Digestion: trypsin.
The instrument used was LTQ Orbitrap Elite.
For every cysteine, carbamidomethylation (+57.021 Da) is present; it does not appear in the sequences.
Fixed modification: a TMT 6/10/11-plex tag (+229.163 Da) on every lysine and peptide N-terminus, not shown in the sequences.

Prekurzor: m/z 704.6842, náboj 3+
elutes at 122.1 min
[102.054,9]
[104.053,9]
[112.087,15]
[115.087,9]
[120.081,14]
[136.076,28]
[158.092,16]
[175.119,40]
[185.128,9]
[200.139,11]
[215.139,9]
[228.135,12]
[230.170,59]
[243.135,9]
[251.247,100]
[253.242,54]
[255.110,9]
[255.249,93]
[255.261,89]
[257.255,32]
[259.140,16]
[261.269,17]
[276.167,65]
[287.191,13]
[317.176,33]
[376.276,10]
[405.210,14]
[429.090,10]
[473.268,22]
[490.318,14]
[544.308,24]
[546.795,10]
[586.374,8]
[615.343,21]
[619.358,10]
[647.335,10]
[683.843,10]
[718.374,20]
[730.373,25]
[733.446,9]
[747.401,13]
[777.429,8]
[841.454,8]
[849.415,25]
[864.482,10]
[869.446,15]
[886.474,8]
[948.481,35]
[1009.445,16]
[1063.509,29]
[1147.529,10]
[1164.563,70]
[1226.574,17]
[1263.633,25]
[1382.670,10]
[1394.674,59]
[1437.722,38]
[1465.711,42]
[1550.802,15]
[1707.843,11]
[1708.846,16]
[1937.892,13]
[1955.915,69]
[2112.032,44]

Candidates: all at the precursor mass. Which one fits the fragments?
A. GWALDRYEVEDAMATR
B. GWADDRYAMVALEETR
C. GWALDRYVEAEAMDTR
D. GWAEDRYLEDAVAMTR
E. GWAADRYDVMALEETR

E, peptide GWAADRYDVMALEETR. Per candidate, the matched b and y ions number 6 for A, 14 for B, 6 for C, 6 for D and 21 for E.

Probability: 99%
Peaks accounted for:
175.119  y1+
276.167  y2+
405.210  y3+
647.335  y5+
718.374  y6+
849.415  y7+
948.481  y8+
1063.509  y9+
1226.574  y10+
1382.670  y11+
287.191  b1+
473.268  b2+
544.308  b3+
615.343  b4+
730.373  b5+
886.474  b6+
1164.563  b8+
1263.633  b9+
1394.674  b10+
1465.711  b11+
1707.843  b13+
158.092  y1-NH3+
259.140  y2-NH3+
869.446  b6-NH3+
1147.529  b8-NH3+
1437.722  a11+
2112.032  precursor+
185.128  internal AL
215.139  internal LE-CO
243.135  internal LE
102.054  E immonium
104.053  M immonium
112.087  R-NH3 immonium
136.076  Y immonium
230.170  whole tag
1708.846  b13+ isotope